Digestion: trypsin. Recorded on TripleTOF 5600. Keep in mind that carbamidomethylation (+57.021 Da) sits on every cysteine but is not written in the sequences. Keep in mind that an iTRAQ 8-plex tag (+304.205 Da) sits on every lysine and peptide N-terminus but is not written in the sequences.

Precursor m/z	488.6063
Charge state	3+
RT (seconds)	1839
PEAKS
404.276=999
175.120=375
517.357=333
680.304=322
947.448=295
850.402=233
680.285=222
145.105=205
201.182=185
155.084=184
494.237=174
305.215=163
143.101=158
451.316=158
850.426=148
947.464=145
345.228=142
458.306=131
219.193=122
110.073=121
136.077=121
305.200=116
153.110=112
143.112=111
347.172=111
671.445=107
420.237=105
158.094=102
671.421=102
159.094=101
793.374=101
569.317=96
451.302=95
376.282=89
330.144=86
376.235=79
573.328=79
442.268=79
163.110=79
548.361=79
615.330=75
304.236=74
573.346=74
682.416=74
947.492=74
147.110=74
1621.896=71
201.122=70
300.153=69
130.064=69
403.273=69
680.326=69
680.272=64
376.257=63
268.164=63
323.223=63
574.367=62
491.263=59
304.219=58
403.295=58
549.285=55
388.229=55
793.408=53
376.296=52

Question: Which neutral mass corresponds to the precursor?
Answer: (m/z − 1.00728) × 3 = 1462.797 Da.

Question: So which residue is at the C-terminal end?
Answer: That is arginine (R).

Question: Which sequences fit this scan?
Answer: VIPGLGEFGDR (high, 99%)

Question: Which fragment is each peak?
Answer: 158.09 (y1-17); 175.12 (y1); 305.22 (cleaved tag); 330.14 (y3-17); 347.17 (y3); 376.28 (a1); 404.28 (b1); 494.24 (y4); 517.36 (b2); 671.45 (b4); 680.30 (y6); 793.37 (y7); 850.40 (y8); 947.46 (y9)